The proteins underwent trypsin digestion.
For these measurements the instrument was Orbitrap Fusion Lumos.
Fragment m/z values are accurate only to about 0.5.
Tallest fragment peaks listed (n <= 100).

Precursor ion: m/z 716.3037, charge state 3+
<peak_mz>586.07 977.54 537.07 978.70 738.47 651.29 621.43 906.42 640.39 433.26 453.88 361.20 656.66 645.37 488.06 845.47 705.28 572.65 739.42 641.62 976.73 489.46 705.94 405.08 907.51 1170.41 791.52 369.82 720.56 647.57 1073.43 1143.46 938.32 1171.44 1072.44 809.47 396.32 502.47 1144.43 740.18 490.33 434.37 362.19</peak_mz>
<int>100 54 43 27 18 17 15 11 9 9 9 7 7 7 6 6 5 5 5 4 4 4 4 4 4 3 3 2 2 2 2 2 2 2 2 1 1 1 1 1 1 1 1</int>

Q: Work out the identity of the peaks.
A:
738.47  y6
369.82  y6++
453.88  y8++
1073.43  y9
1170.41  y10
586.07  y10++
791.52  b5
977.54  b7
640.39  y6-H3PO4
1072.44  y10-H3PO4
621.43  y11++ or b9++
906.42  y8 or b6
739.42  y6 13C
978.70  b7 13C
1171.44  y10 13C

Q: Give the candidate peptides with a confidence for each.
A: [TMT6plex]-METEADAPS[Phospho]PAPS[Phospho]LGER, probability 0.98

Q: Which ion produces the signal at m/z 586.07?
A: You are looking at y10++ at m/z 586.07, which corresponds to the last 10 residues (PSPAPSLGER), charge 2+.